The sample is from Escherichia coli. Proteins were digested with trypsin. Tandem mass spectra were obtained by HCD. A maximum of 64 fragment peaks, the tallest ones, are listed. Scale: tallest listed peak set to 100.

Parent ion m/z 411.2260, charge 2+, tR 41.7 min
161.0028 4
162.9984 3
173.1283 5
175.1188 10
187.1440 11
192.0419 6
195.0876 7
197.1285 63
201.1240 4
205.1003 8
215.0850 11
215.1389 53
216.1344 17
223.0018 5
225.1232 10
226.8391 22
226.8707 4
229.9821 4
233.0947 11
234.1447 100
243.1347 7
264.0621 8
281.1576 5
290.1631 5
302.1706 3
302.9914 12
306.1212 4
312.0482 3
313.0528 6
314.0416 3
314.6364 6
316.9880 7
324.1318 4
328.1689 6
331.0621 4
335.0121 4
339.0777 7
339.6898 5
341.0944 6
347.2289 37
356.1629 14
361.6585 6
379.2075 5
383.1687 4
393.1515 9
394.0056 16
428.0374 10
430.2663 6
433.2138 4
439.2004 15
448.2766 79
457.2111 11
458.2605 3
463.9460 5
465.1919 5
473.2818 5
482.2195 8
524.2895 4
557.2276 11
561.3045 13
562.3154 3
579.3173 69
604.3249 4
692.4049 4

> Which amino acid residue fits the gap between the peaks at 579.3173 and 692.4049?
Observed 113.0876, residue mass 113.0841, matched to leucine or isoleucine (L/I).

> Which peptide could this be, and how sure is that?
ELMTISK [confident, 99%]

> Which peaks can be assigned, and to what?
{"173.1283": "int(IS-CO)", "201.1240": "int(IS)", "205.1003": "int(MT-CO)", "215.0850": "int(MT-H2O)", "215.1389": "a2", "216.1344": "y2-H2O", "225.1232": "b2-H2O", "233.0947": "int(MT)", "234.1447": "y2", "243.1347": "b2", "281.1576": "y5-H2O 2+", "290.1631": "y5 2+", "302.1706": "int(TIS)", "347.2289": "y3", "356.1629": "b3-H2O", "430.2663": "y4-H2O", "433.2138": "int(MTIS)", "448.2766": "y4", "457.2111": "b4-H2O", "561.3045": "y5-H2O", "579.3173": "y5", "692.4049": "y6"}

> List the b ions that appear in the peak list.
b2.

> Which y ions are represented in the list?
y2, y3, y4, y5 and y6.